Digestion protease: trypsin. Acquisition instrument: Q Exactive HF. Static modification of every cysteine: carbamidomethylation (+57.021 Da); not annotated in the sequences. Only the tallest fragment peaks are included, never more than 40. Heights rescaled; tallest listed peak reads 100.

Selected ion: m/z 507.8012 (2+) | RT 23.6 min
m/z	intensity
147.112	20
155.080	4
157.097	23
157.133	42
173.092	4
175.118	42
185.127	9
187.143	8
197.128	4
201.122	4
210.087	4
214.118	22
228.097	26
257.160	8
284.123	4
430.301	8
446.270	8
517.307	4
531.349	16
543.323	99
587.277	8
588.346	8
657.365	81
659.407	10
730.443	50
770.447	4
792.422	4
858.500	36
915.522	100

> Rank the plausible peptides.
VGGAAQTGLIK
Conf.: 0.99
Could also be: n/a

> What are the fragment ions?
147.112 [y1]; 430.301 [y4]; 531.349 [y5]; 659.407 [y6]; 730.443 [y7]; 858.500 [y9]; 915.522 [y10]; 157.097 [b2]; 214.118 [b3]

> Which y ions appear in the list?
y1, y4, y5, y6, y7, y9 and y10.